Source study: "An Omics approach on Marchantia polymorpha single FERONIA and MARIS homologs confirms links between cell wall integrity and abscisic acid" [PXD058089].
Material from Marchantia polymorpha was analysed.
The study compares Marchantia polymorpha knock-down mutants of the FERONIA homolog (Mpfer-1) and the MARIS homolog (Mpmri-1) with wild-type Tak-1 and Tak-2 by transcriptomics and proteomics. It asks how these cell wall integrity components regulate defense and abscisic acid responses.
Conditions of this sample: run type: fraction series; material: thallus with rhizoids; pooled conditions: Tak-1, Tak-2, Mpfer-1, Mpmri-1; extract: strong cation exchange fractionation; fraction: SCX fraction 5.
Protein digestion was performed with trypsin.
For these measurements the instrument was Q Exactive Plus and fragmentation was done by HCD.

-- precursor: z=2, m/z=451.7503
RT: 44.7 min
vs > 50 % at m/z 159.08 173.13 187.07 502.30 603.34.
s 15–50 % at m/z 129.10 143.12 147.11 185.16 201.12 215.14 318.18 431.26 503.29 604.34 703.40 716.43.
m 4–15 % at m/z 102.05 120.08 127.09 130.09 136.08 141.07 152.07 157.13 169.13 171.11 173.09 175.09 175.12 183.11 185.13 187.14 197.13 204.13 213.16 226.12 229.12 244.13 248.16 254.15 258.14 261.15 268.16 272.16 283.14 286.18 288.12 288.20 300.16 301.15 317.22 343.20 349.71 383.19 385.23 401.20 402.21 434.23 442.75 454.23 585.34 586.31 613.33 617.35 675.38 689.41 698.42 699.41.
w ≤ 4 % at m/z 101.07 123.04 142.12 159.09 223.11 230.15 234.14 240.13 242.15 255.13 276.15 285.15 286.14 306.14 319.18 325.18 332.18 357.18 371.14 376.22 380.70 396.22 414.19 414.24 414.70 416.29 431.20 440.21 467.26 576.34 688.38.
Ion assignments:
y_1	147.11
y_2	261.15
y_3	318.18
y_4	431.26
y_5	502.30
y_6	603.34
y_7	716.43
b_2	187.07
b_3	300.16
b_4	401.20
y_1-18	129.10
y_1-17	130.09
y_2-17	244.13
y_3-17	301.15
y_6-17	586.31
y_7-18	698.42
y_7-18^2+	349.71
y_8-18^2+	385.23
b_4-18	383.19
b_5-18	454.23
a_2	159.08
a_3	272.16
prec-18^2+	442.75
internal LG-28	143.12
internal AL-28	157.13
internal LG	171.11
internal TA	173.09
internal AL	185.13
internal LT-28	187.14
internal LT-18	197.13
internal LT	215.14
internal ALG	242.15
internal ALT-18	268.16
internal LGN	285.15
internal ALT	286.18
internal TALG	343.20
Matches:
1) DALTALGNK	0.99
Modifications: none
Share of listed intensity explained: 61%
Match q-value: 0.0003
Species: Marchantia polymorpha
Observed mass: 901.486 Da
Residues whose order the peaks leave open: D1-A2